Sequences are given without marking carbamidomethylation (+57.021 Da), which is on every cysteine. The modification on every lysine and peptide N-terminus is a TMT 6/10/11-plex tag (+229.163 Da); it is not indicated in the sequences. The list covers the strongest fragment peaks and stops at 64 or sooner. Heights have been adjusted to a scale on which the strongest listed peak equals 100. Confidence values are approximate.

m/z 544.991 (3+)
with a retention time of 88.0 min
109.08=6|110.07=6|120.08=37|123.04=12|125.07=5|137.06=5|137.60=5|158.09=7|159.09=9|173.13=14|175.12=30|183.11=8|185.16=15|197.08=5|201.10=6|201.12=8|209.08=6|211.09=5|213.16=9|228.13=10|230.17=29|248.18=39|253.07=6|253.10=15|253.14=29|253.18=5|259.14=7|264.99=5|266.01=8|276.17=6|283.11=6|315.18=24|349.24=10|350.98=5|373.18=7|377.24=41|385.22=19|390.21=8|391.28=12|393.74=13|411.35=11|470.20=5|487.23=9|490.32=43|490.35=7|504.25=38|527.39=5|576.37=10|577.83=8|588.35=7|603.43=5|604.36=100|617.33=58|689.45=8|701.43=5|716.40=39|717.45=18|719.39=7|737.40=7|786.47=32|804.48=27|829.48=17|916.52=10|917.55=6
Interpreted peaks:
175.12 y1+ +R
276.17 y2+ +T
390.21 y3+ +N
504.25 y4+ +N
617.33 y5+ +L
716.40 y6+ +V
829.48 y7+ +L
916.52 y8+ +S
377.24 b1+ +F
490.32 b2+ +L
604.36 b3+ +N
804.48 b5+ +IS
917.55 b6+ +L
158.09 y1-NH3+
259.14 y2-NH3+
373.18 y3-NH3+
487.23 y4-NH3+
786.47 b5-H2O+
349.24 a1+
576.37 a3+
173.13 internal IS-CO
183.11 internal IS-H2O
185.16 internal LV-CO
201.12 internal IS
213.16 internal LV
228.13 internal LN
120.08 imm(F)
230.17 cleaved tag
Top hit: FLNISLVLNNTR [near certain, 99%]
Modified residues: only the fixed ones; Molecular formula: C71[13C]4H126N19[15N]O20; Calculated monoisotopic mass: 1631.9562 Da; Share of listed intensity explained: 65%; Bonds covered: 11 of 11; From protein: E3 ubiquitin-protein ligase RNF213 (Rnf213, E9Q555); Location: 3620-3631; Taxon: Mus musculus; Precursor neutral mass: 1631.951 Da; Order not shown by the fragments: none

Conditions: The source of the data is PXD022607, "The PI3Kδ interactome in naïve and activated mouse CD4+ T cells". The sample was obtained from Mus musculus. Sample conditions: material: CD4+ T cell blasts; extract: streptavidin affinity purification; mixed: p110δ-AviTag vs control pull-down, unstimulated vs TCR-stimulated. Proteolytic enzyme: trypsin. Note that the data were acquired on Q Exactive Plus with HCD fragmentation.